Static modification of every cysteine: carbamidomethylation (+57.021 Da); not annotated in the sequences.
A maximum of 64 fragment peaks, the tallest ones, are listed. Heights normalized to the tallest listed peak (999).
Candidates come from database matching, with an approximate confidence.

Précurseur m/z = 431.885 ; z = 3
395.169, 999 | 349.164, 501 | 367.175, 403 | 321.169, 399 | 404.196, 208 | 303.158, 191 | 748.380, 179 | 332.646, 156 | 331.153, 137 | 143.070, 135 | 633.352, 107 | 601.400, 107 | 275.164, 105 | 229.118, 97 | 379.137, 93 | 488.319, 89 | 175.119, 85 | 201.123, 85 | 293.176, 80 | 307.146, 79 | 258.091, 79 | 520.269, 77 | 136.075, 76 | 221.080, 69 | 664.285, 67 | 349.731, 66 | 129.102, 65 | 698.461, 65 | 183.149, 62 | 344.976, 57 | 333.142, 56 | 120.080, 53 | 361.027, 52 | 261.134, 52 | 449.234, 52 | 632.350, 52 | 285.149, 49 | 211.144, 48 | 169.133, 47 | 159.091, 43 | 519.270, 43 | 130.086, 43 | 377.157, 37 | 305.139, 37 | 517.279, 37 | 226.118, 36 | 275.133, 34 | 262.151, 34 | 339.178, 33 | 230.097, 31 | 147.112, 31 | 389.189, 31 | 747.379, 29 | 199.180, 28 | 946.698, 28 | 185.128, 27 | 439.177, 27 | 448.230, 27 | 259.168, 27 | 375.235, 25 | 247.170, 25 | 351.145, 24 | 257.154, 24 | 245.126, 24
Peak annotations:
y1 +K: 147.112
y2 +C: 307.146
y3 +P: 404.196
y4 +L: 517.279
b2 +PQ: 226.118
b4 2+ +WH: 275.133
b5 +D: 664.285
b5 2+: 332.646
b6 2+ +L: 389.189
y1-H2O: 129.102
y1-NH3: 130.086
b3-NH3: 395.169
imm. W: 159.091
ID: PQWHDLLPCK, probability 99%
Mods: only the fixed ones; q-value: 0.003; Source protein: DnaJ homolog subfamily C member 1 (DNAJC1, Q96KC8); Species: Homo sapiens

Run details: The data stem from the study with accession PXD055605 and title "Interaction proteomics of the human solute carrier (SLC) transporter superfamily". The sample is from Homo sapiens. Experimental condition: strain: HEK 293 Jump In T-REx; material: cells; genotype: overexpression of strep-HA-tagged SLC15A3; treatment: doxycycline induction; dose: 1 µg/mL doxycycline; time: 24 h induction; medium: high-glucose DMEM with 10% FBS; extract: StrepTactin affinity purification. Proteolytic enzyme: trypsin. The fragmentation method was HCD, and the measurements were made on Q Exactive.